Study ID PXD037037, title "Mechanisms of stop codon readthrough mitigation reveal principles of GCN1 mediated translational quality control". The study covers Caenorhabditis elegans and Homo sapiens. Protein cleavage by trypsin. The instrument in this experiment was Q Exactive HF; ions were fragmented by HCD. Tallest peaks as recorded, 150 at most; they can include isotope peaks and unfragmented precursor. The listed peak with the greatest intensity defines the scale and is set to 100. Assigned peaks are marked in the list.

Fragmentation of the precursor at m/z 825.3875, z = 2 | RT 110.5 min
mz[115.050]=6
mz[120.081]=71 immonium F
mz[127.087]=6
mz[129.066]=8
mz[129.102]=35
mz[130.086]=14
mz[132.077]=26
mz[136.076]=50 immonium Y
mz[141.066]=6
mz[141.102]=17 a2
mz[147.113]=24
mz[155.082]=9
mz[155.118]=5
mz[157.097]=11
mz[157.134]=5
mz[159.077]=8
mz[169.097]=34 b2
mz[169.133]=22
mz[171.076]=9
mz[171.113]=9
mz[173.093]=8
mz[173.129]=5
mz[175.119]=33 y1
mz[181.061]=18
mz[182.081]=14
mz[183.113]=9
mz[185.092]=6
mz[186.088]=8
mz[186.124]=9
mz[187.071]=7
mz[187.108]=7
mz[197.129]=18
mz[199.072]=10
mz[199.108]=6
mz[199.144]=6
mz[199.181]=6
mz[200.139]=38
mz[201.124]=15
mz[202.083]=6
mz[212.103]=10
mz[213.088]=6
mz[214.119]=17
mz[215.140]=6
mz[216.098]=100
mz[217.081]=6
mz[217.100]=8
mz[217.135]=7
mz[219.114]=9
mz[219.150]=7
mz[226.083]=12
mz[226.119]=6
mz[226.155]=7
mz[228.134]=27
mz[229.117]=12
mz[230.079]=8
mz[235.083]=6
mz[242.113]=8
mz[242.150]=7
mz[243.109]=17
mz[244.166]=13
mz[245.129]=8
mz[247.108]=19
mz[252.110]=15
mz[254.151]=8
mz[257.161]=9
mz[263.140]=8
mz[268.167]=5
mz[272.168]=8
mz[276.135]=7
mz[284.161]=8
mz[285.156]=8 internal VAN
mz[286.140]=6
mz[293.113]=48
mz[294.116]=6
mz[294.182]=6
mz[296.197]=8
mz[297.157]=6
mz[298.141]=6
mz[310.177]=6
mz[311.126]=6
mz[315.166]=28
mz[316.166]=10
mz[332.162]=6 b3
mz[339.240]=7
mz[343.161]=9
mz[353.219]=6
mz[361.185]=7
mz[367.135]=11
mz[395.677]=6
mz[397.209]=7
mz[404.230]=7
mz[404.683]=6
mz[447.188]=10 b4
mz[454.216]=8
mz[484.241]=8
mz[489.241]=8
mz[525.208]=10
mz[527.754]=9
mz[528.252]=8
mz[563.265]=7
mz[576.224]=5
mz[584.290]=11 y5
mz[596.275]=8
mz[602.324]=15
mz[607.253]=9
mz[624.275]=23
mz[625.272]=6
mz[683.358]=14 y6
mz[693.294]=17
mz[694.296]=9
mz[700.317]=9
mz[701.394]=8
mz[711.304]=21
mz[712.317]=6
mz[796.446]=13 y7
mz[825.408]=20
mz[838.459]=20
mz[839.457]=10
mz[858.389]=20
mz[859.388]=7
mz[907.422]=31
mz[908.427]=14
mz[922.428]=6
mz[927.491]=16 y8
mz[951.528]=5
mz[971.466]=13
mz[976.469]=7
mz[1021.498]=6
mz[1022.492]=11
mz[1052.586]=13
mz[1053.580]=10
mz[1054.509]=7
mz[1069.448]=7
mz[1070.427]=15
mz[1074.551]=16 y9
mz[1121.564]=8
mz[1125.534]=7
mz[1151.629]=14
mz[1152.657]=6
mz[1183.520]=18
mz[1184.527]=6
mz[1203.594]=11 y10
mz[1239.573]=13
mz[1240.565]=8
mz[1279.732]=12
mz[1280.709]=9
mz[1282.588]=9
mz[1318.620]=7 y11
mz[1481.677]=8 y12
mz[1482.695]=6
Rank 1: PAYDEFMIVANSHR
Probability: 90%
Runners-up: -
PTMs: none
Molecular formula: C73H108N20O22S
Precursor mass error: -3.8 ppm
Backbone bonds with an ion: 9 of 13
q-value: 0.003
Neutral mass: 1648.760 Da